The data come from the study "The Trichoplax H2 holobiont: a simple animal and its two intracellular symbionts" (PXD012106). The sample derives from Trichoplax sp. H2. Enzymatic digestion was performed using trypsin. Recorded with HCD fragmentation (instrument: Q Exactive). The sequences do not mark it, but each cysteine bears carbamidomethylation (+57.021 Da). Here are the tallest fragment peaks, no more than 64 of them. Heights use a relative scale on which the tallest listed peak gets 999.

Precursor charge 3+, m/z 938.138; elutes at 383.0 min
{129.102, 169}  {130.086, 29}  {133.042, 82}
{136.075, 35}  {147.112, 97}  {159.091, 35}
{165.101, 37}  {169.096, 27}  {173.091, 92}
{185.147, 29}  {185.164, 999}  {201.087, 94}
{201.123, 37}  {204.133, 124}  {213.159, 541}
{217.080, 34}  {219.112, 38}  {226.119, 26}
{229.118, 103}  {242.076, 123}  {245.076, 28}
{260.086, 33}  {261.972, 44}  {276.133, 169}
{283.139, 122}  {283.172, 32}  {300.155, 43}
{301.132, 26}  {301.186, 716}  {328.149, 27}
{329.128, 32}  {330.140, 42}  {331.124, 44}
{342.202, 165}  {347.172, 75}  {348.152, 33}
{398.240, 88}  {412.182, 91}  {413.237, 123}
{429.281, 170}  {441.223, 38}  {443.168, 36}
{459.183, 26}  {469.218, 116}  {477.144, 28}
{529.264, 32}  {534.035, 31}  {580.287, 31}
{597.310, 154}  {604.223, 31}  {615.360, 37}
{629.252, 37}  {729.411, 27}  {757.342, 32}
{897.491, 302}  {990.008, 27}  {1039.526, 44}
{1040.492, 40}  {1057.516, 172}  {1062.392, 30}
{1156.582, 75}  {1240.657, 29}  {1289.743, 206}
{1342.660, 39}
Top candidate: DSGAQYLVAEESCIPTINKLDITFK (90%)
Molecular formula: C124H198N30O42S
Calculated mass: 2811.4001 Da
Bonds covered: 6 of 24
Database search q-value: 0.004
Source protein: Luciferin 4-monooxygenase (TRIADDRAFT_29779, B3S5F9)
Residues: 114-138
Neutral mass: 2811.392 Da
Order taken from the database: D1-G3, Y6-V8, A9-I14, P15-F24
Ions assigned: 147.112 = y1 | 1289.743 = y11 | 990.008 = y17 2+ | 260.086 = b3 | 331.124 = b4 | 459.183 = b5 | 129.102 = y1-H2O | 130.086 = y1-NH3 | 242.076 = b3-H2O | 133.042 = C(cam) immonium | 136.075 = Y immonium